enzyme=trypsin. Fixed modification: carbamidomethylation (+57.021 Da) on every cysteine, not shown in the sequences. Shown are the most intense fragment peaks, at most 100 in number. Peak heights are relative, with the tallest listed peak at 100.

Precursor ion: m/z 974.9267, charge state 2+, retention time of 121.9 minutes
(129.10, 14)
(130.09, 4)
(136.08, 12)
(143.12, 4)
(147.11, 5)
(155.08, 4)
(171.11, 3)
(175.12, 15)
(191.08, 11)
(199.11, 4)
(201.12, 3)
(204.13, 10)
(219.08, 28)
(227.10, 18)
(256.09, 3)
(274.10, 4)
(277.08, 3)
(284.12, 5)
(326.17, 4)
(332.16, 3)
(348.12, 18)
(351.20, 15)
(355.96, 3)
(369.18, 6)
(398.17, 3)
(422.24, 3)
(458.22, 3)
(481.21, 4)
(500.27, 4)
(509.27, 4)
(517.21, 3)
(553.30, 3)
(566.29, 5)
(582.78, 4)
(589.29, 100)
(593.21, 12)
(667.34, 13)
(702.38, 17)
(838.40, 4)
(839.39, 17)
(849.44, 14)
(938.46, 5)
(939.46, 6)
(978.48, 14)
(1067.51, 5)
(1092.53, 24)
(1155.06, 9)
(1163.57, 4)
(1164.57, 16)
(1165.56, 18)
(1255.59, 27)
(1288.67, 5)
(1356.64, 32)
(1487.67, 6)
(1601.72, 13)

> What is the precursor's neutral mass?
1947.839 Da, obtained as 2 × (m/z − 1.00728).

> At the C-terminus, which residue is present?
The residue is arginine (R).

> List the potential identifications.
M[Oxidation]AENMTYNEFLPTTDR
Probability: 99%
Alternatives: none

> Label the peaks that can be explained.
175.12 -> y1 +R | 589.29 -> y5 | 702.38 -> y6 +L | 849.44 -> y7 +F | 978.48 -> y8 +E | 1092.53 -> y9 +N | 1255.59 -> y10 +Y | 1356.64 -> y11 +T | 1487.67 -> y12 +M | 1601.72 -> y13 +N | 219.08 -> b2 +M[Oxidation]A | 348.12 -> b3 +E | 593.21 -> b5 +NM | 155.08 -> b2-CH4SO | 284.12 -> b3-CH4SO | 398.17 -> b4-CH4SO | 191.08 -> a2 | 171.11 -> int(PT-CO) | 199.11 -> int(PT) | 136.08 -> immonium Y

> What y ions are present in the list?
y1, y5, y6, y7, y8, y9, y10, y11, y12 and y13.

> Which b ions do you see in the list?
b2, b3 and b5.

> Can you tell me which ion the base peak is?
The peak at m/z 589.29 is assigned to y5, which represents the last 5 residues (PTTDR), charge 1+.